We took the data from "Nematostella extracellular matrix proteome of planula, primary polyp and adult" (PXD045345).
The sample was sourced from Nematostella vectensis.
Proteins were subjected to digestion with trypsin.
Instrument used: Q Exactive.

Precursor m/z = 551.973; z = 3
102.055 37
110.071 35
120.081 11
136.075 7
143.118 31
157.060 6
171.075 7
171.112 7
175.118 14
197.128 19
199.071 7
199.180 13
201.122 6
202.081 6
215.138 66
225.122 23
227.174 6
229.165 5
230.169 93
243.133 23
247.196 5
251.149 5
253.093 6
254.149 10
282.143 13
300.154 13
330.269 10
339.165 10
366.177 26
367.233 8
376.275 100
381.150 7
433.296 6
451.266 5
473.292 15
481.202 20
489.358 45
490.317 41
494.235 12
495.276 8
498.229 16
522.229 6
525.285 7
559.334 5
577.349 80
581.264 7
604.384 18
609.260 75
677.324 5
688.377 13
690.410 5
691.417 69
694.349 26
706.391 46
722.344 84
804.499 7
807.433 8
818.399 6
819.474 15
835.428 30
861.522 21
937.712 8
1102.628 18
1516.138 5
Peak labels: 376.275 y1 +K[TMT6plex], 490.317 y2 +N, 577.349 y3 +S, 706.391 y4 +E, 819.474 y5 +L, 366.177 b3 +DLH, 481.202 b4 +D, 609.260 b5 +Q, 722.344 b6 +L, 835.428 b7 +L, 473.292 y2-NH3, 559.334 y3-H2O, 688.377 y4-H2O, 818.399 b7-NH3, 201.122 a2, 581.264 a5, 694.349 a6, 807.433 a7, 199.180 internal LL-CO, 202.081 internal SN, 215.138 internal LE-CO, 225.122 internal LE-H2O, 227.174 internal LL, 243.133 internal LE, 251.149 internal LH, 253.093 internal HD, 381.150 internal HDQ, 494.235 internal LHDQ, 102.055 imm. E, 110.071 imm. H, 230.169 tag ion
Sequence: DLHDQLLLESNK[TMT6plex]
Confidence in the match: confident, 99%
Chemical formula: C69[13C]4H121N18[15N]O24
Matched intensity: 68%
Bond coverage: 9 of 11
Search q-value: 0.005
Neutral mass: 1652.897 Da
Order taken from the database: D1-H3